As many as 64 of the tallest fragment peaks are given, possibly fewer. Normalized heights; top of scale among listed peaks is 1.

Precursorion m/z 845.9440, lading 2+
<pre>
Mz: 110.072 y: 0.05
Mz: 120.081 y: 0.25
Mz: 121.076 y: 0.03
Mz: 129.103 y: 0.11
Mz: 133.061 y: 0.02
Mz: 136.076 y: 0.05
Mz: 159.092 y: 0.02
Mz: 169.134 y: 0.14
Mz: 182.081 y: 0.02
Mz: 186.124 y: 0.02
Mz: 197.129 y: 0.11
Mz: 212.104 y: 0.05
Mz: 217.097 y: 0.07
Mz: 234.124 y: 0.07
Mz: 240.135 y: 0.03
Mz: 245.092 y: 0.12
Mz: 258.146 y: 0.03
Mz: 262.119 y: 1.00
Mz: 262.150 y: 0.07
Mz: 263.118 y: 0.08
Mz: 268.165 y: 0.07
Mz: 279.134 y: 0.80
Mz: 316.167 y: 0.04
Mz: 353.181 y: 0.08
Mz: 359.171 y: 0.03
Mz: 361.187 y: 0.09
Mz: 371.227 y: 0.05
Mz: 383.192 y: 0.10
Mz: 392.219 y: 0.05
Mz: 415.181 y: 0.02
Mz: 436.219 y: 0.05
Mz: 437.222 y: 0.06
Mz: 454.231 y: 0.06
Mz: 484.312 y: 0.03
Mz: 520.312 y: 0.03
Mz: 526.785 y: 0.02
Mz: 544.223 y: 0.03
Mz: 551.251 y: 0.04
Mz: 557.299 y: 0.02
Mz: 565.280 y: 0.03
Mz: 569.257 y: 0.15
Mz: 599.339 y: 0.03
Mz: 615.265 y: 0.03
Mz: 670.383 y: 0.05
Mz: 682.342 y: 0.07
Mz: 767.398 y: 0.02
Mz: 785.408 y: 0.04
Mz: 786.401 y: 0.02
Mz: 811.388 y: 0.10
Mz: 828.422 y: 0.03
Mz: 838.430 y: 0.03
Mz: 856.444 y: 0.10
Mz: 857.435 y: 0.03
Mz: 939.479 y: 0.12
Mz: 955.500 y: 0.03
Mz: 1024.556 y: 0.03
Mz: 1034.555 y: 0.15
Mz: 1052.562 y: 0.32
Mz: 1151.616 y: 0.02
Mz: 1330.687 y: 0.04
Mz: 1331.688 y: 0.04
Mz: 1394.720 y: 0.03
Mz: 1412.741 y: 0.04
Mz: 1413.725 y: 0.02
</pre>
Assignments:
mz,ion
182.08,y1 +Y
279.13,y2 +P
392.22,y3 +L
520.31,y4 +K
1330.69,y12
262.12,b2 +FN
361.19,b3 +V
1412.74,b13
245.09,b2-NH3
1394.72,b13-H2O
234.12,a2
169.13,internal VP-CO
197.13,internal VP
240.14,internal EK-H2O
258.15,internal EK
268.17,internal PVA
371.23,internal IEK
383.19,internal PVAD
415.18,internal DADI
454.23,internal PVADA
484.31,internal IEKL
569.26,internal PVADAD
120.08,F immonium
136.08,Y immonium
1331.69,y12 M+1
Matches:
1. FNVPVADADIEKLPY: 0.99
Mods: none | Chemical formula: C79H119N17O24 | Calculated mass: 1689.8614 Da | Matched intensity: 61% | Cleavages seen: 6 of 14 | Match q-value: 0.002 | Order taken from the database: F1-N2, P4-E11

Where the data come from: Peptides were generated by digestion with trypsin. Mass spectrometer: Q Exactive. Fragmentation method: HCD.